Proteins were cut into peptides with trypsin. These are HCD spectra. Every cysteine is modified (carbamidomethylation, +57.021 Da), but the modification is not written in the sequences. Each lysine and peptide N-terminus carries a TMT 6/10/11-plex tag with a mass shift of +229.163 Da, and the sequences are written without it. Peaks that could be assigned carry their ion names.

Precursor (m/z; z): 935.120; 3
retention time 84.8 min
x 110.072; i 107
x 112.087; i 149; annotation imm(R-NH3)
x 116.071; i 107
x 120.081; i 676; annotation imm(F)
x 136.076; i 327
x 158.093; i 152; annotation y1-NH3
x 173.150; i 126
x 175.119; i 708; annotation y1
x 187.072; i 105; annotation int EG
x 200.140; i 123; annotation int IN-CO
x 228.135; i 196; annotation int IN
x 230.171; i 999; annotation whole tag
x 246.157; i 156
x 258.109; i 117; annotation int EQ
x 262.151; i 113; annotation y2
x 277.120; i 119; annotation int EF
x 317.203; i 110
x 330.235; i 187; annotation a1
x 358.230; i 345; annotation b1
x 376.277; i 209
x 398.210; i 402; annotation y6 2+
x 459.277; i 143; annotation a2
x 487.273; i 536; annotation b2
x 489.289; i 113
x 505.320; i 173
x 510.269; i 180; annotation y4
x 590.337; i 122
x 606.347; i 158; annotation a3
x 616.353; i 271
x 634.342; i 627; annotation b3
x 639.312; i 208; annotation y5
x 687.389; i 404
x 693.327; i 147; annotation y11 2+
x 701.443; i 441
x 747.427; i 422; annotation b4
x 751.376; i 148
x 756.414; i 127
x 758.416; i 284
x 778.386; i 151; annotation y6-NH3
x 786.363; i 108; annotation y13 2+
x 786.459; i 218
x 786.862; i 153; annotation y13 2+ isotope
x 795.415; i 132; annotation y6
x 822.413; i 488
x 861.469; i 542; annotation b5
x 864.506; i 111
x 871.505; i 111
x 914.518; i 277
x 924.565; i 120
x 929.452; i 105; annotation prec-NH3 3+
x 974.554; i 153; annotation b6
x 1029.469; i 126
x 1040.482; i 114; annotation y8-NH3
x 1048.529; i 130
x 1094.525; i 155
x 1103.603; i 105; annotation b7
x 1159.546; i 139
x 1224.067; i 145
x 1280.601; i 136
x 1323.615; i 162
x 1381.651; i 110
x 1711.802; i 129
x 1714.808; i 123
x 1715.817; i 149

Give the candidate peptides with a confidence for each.
QEFINLEEGEAEQFDREFTSR
Confidence in the match: firm